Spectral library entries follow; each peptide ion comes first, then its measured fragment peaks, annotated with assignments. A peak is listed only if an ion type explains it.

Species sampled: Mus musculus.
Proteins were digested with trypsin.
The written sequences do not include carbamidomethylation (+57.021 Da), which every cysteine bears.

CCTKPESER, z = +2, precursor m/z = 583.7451
- [1006.459,9] = y8
- [846.432,55] = y7
- [829.405,4] = y7-NH3
- [745.379,6] = y6
- [728.365,3] = y6-NH3
- [617.282,100] = y5
- [575.231,8] = precursor-NH3(2+)
- [574.743,5] = precursor-H2O(2+)
- [520.243,5] = y4
- [502.223,6] = y4-H2O
- [422.118,7] = b3
- [321.062,9] = b2
Assignment confidence: very strong